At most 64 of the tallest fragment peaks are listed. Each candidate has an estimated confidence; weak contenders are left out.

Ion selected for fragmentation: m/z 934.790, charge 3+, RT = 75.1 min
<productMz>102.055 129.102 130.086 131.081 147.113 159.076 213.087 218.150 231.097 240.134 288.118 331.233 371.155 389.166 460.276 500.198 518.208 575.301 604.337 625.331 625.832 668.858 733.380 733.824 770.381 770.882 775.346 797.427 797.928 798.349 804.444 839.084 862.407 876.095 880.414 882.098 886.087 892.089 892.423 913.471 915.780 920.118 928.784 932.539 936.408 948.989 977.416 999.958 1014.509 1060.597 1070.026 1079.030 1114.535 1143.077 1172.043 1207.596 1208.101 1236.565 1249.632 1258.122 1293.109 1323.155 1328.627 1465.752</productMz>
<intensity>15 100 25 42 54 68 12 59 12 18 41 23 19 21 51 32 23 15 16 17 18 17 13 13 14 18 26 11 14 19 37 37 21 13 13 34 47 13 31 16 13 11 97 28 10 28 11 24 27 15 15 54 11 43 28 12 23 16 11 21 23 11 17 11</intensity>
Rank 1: SAETEKEMATMKEEFQKTKDELAK [99%]
Modified residues: none
Explained intensity: 83%
Observed mass: 2801.348 Da
Fragment matches:
m/z 129.102: y1-H2O
m/z 928.784: p-H2O+++
m/z 159.076: b2
m/z 218.150: y2
m/z 147.113: y1
m/z 1079.030: y18++
m/z 460.276: y4
m/z 1143.077: y19++
m/z 131.081: a2
m/z 288.118: b3
m/z 804.444: y7
m/z 839.084: y21+++
m/z 882.098: y22+++
m/z 500.198: b5-H2O
m/z 932.539: y8
m/z 1172.043: b20++
m/z 948.989: y16++
m/z 1014.509: y17++
m/z 775.346: b7
m/z 130.086: y1-NH3
m/z 999.958: b17++
m/z 1208.101: y20++ isotope
m/z 518.208: b5
m/z 331.233: y3
m/z 1293.109: b22++
m/z 1258.122: y21++
m/z 389.166: b4
m/z 371.155: b4-H2O
m/z 798.349: b14++
m/z 668.858: y11++
m/z 1328.627: b23++
m/z 604.337: y10++
m/z 913.471: y15++
m/z 1236.565: b21++
m/z 575.301: y5
m/z 1060.597: y9
m/z 1070.026: y18-H2O++
m/z 102.055: immonium E
m/z 797.928: y13++ isotope
m/z 733.380: y12++
m/z 733.824: b13++
m/z 231.097: internal-ET
m/z 1207.596: y20++
m/z 213.087: internal-ET-H2O
m/z 797.427: y13++
m/z 977.416: b9
m/z 1465.752: y12
m/z 1114.535: b19++

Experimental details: In terms of species, the sample is from Homo sapiens. Recorded for this sample: method: strong cation exchange fractionation; extract: strong cation exchange peptide fraction; fraction: SCX fraction X. The sample was digested using trypsin. The data were collected using HCD fragmentation.